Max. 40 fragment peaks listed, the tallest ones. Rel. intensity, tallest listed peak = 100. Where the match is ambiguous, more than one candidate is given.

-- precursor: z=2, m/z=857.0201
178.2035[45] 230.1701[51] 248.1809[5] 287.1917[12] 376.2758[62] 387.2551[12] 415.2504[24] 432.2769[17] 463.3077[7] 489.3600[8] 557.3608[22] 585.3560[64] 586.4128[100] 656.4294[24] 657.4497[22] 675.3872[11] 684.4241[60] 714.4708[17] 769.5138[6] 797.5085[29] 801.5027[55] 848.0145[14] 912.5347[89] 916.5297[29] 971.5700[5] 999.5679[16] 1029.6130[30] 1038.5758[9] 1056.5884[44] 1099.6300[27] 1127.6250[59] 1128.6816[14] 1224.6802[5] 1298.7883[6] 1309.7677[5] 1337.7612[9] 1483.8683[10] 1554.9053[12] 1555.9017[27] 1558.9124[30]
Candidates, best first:
#1 [+229.1629]-GQK[+42.0106]VLDSGAPIK[+229.1629]	90%
Monoisotopic mass: 1712.0238 Da
Matched intensity: 85%
Backbone bonds with an ion: 11 of 11
Protein match: ATP synthase F(1) complex catalytic subunit beta, mitochondrial (Atp5f1b, P56480)
Location: 122-133
Organism: Mus musculus
Precursor neutral mass: 1712.026 Da
Order not shown by the fragments: none
Fragment matches: intact tag at 230.1701, b1 at 287.1917, y1 at 376.2758, a2 at 387.2551, b2 at 415.2504, y2 at 489.3600, a3 at 557.3608, b3 at 585.3560, y3 at 586.4128, a4 at 656.4294, y4 at 657.4497, b4 at 684.4241, y5 at 714.4708, a5 at 769.5138, b5 at 797.5085, y6 at 801.5027, parent-H2O 2+ at 848.0145, b6 at 912.5347, y7 at 916.5297, a7 at 971.5700, b7 at 999.5679, y8 at 1029.6130, b8-H2O at 1038.5758, b8 at 1056.5884, a9 at 1099.6300, b9 at 1127.6250, y9 at 1128.6816, b10 at 1224.6802, y10 at 1298.7883, a11 at 1309.7677, b11 at 1337.7612

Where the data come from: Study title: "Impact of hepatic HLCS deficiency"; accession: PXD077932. The sample under study is from Mus musculus. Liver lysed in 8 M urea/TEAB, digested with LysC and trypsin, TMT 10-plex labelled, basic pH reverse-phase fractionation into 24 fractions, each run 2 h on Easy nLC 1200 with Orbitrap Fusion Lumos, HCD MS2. Experimental condition: run type: fraction series; material: liver; genotype: Hlcs floxed; time: 24 h fasted; tmt mix: eGFP-injected control and iCre-injected Hlcs liver knockout; fraction: 3. Proteins were subjected to digestion with trypsin. Instrument = Orbitrap Fusion Lumos; fragmentation = HCD.